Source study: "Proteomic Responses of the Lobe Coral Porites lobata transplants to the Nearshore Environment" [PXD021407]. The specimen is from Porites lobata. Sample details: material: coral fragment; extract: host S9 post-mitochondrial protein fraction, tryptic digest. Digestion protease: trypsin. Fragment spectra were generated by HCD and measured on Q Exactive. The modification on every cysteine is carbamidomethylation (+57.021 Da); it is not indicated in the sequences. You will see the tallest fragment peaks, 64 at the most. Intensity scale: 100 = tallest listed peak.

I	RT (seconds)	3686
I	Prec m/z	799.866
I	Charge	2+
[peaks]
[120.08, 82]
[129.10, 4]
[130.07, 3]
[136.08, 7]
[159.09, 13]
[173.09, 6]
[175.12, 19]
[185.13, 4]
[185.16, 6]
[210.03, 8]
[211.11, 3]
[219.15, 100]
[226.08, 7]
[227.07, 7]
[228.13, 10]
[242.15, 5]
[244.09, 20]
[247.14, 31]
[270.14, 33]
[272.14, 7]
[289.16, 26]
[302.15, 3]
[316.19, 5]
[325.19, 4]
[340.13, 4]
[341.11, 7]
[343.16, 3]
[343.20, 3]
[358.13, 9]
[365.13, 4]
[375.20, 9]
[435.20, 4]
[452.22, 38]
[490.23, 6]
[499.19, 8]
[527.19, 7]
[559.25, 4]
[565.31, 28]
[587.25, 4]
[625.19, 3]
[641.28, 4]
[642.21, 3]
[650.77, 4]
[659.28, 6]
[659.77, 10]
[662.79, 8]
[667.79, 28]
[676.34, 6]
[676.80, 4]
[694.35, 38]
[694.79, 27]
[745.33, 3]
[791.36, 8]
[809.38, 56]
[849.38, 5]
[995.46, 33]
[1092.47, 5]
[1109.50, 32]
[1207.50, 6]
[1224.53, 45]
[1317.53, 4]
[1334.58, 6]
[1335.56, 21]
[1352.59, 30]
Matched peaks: 120.08 [imm(F)], 136.08 [imm(Y)], 159.09 [imm(W)], 175.12 [y1], 219.15 [a2], 228.13 [internal VQ], 244.09 [internal QD], 247.14 [b2], 272.14 [y2-NH3], 289.16 [y2], 343.16 [internal VQD], 358.13 [internal QDN], 375.20 [b3], 435.20 [y3-NH3], 452.22 [y3], 490.23 [b4], 565.31 [y4], 587.25 [b5-NH3], 667.79 [y10-H2O(2+)], 676.34 [y5-H2O], 676.80 [y10(2+)], 694.35 [y5], 791.36 [prec-NH3(2+)], 809.38 [y6], 995.46 [y7], 1092.47 [y8-NH3], 1109.50 [y8], 1207.50 [y9-NH3], 1224.53 [y9], 1334.58 [y10-H2O], 1335.56 [y10-NH3], 1352.59 [y10]
Sequence: FVQDNWDELYNR
Match confidence: 0.99
Other possibilities: n/a
Elemental formula: C72H99N19O23
Monoisotopic mass: 1597.7161 Da
Matched intensity: 77%
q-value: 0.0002
From protein: Aminopeptidase (PLOB_00022238, A0ABN8NND9)
Order taken from the database: F1-V2